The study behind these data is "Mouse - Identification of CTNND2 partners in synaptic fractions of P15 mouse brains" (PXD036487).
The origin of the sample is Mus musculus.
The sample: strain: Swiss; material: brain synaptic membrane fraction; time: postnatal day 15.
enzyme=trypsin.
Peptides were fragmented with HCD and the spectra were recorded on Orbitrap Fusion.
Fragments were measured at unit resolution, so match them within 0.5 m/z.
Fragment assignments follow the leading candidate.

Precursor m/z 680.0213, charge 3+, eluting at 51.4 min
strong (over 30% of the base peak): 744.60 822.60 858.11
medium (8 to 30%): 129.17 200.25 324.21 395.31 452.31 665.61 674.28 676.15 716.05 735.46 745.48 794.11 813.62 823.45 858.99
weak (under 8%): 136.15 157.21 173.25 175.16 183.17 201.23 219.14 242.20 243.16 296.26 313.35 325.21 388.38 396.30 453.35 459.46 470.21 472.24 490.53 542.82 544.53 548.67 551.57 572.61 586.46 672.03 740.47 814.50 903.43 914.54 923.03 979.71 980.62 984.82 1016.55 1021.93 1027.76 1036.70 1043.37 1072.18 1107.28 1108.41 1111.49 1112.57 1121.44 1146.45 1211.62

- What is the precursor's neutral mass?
  2037.042 Da, obtained as 3 × (m/z − 1.00728).

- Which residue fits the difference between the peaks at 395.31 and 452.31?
  Gap of 57.00 observed, consistent with residue mass 57.02 for glycine (G).

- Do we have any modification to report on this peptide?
  Yes, the peptide is modified: cyclisation to pyroglutamate on the N-terminus.

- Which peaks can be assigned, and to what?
  175.16: y1 +R, 665.61: y10 2+, 716.05: y11 2+ +T, 744.60: y12 2+ +G, 794.11: y13 2+ +V, 858.11: y15 2+ +AG, 914.54: y16 2+ +I, 324.21: b3 +[Gln->pyro-Glu]-QVI, 395.31: b4 +A, 452.31: b5 +G, 551.57: b6 +V, 313.35: y2-H2O, 735.46: y12-H2O 2+, 183.17: a2, 296.26: a3, 813.62: y14-H2O 2+ or y6-NH3, 822.60: y14 2+ or b9, 674.28: precursor-H2O 3+, 136.15: imm(Y), 396.30: b4 M+1, 453.35: b5 M+1

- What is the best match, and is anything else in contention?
  [Gln->pyro-Glu]-QVIAGVGTLEQEHAQYRR
ID confidence: almost certain

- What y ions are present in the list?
  y1, y10, y11, y12, y13, y15 and y16.

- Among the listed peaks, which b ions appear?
  b3, b4, b5 and b6.

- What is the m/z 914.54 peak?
  m/z 914.54 is identified as y16 2+, representing the last 16 residues (IAGVGTLEQEHAQYRR), charge 2+.